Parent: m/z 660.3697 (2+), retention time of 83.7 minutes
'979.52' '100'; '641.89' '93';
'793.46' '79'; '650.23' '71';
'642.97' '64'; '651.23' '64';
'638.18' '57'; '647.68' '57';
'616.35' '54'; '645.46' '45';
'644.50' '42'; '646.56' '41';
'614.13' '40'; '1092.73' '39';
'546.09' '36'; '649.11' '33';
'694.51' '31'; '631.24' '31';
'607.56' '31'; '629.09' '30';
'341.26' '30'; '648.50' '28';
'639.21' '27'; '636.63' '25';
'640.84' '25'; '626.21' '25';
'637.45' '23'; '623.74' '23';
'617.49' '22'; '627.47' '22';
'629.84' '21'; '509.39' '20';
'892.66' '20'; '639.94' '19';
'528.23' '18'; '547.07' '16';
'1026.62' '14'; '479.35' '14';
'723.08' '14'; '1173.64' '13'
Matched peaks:
979.52  y9
793.46  y7
1092.73  y10
694.51  y6
341.26  b3
509.39  b5-H2O
892.66  y8
1026.62  b10
479.35  y4
1173.64  b11
Best candidate: NLISVVNTGQFK
Confidence in the match: firm
Mods: none
Error: +0.3 ppm
Share of listed intensity explained: 25%
Cleavages seen: 8 of 11
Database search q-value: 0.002
Protein: Conserved oligomeric Golgi complex subunit 4 (COG4, Q06096)
Position in protein: 488-499
Precursor neutral mass: 1318.725 Da
Order taken from the database: N1-L2, N7-T8, G9-Q10

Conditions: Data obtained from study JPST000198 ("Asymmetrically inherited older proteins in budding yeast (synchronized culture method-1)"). Biological source: Saccharomyces cerevisiae. The study looks for older proteins that are asymmetrically kept by budding yeast mother cells during division. Cells were synchronized in G1 with alpha-factor mating pheromone, then grown through one cycle while newly made proteins were labelled with a stable isotope amino acid. Mother and daughter cells were then separated and analysed in three datasets, each split into fractions. The sample: material: mother cells; treatment: alpha-factor synchronization; time: one cell cycle after G1 release; fraction: fraction 20. Protein cleavage by trypsin. The instrument was LTQ Orbitrap. Fragment m/z values are accurate only to about 0.5.